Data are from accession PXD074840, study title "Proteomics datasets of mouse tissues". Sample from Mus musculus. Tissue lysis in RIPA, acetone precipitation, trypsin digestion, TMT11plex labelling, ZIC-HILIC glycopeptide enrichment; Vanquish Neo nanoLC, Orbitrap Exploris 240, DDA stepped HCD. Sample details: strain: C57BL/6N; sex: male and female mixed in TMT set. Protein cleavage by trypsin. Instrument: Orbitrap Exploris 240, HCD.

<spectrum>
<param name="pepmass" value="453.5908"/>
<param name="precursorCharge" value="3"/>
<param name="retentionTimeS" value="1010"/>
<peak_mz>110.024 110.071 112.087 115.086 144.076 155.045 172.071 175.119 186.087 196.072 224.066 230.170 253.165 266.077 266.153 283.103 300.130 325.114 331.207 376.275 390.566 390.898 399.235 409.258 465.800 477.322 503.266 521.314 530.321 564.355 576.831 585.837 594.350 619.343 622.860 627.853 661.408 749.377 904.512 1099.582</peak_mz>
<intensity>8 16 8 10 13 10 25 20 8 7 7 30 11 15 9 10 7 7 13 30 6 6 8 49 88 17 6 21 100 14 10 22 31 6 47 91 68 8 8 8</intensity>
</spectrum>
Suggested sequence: NGQEIRPSTK(tmt) (confidence 99%)
PTMs: a TMT 6/10/11-plex tag on K10 | Matched intensity: 70% | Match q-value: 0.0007 | Protein: Myosin-binding protein C, slow-type (Mybpc1, A0A571BEN1) | Position in protein: 275-284 | Species: Mus musculus
Fragment assignments: y7^2 530.321, y6^2 465.800, y4 661.408, y5^2 409.258, y9^2 622.860, y8^2 594.350, y1 376.275, cleaved tag 230.170, b2 172.071, y8-NH3^2 585.837, y7-H2O^2 521.314, y2 477.322, y3 564.355, y4^2 331.207, a2 144.076, b3-NH3 283.103, b2-NH3 155.045, imm. R-NH3 112.087, internal GQ 186.087, internal EIR 399.235, b3 300.130